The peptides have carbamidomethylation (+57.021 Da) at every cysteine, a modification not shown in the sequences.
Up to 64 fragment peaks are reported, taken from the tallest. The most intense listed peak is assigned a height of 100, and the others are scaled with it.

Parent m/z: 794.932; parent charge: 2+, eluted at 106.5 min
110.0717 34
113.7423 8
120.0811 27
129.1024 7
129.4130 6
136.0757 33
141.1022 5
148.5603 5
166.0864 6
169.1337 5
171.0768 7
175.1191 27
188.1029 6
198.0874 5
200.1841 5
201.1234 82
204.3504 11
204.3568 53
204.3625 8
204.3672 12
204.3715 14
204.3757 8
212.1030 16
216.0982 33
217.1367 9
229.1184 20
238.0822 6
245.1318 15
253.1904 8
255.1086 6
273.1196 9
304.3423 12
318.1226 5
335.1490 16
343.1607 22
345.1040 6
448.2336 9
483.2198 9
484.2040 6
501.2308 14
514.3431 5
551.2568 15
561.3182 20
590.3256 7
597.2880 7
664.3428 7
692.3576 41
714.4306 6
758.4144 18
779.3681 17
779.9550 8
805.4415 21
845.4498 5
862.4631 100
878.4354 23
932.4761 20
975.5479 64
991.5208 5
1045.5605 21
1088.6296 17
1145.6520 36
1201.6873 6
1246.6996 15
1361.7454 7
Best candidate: DINTGLLGIMLICR, probability 99%
Mods: only the fixed ones
Elemental formula: C68H121N19O20S2
Bond coverage: 12 of 13
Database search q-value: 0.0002
Ions assigned: y1 at 175.1191, y2 at 335.1490, y3 at 448.2336, y4 at 561.3182, y5 at 692.3576, y6 at 805.4415, y7 at 862.4631, y8 at 975.5479, y9 at 1088.6296, y10 at 1145.6520, y11 at 1246.6996, b2 at 229.1184, b3 at 343.1607, b5 at 501.2308, y2-NH3 at 318.1226, b5-H2O at 483.2198, b5-NH3 at 484.2040, b6-NH3 at 597.2880, a2 at 201.1234, internal-NT-CO at 188.1029, internal-NT-H2O at 198.0874, internal-NT at 216.0982, internal-IM-CO at 217.1367, internal-IM at 245.1318, internal-NTG-H2O at 255.1086, internal-NTG at 273.1196

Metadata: enzyme=trypsin. Run on Q Exactive.